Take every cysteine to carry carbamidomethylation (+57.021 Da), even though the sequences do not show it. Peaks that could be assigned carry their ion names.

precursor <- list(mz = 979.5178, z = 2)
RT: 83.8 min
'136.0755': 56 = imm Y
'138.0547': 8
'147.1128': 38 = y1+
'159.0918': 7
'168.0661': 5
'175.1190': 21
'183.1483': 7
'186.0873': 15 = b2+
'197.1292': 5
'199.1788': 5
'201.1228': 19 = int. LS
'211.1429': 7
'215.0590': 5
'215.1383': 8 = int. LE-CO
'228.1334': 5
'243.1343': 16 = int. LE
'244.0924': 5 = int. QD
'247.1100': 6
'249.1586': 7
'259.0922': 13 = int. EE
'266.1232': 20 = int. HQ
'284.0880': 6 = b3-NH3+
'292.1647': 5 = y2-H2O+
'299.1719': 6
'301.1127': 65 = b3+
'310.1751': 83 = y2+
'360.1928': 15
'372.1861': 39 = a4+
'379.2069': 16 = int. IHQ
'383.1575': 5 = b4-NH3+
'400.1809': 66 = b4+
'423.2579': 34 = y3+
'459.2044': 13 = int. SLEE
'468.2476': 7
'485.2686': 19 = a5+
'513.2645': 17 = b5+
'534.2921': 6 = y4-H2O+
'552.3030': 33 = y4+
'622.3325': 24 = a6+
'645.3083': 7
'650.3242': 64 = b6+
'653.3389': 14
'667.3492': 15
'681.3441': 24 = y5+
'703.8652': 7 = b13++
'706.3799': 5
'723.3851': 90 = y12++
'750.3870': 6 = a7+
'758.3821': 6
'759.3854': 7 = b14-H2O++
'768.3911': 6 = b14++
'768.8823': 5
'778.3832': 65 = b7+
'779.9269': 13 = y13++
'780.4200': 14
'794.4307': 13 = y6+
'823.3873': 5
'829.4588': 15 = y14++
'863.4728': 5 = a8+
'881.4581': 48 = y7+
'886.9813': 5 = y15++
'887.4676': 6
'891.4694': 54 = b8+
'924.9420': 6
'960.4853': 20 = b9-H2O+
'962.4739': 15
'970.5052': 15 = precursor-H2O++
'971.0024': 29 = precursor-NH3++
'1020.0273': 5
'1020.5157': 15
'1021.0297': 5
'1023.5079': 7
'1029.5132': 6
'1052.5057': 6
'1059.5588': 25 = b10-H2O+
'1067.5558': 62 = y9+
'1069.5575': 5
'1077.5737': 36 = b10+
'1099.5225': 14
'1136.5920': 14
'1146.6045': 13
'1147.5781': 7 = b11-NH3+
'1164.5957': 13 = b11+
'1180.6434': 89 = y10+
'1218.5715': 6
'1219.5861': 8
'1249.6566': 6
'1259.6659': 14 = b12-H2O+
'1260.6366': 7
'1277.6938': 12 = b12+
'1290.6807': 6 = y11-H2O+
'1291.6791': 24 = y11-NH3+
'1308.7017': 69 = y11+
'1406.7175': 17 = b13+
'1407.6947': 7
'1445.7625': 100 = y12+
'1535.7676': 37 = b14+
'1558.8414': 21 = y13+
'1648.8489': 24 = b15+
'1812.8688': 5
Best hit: GQDVIHQLSVSLEELYK, 0.99
Formula: C87H140N22O29
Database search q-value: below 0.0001
Protein: Uncharacterized protein (A0A7M7T8T3)
Protein positions: 106-122
Observed mass: 1957.021 Da
Residues the ladder does not order: G1-Q2, S9-V10

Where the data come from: Material from Nasonia vitripennis was analysed. Enzyme: trypsin. The measurements were made on Q Exactive HF.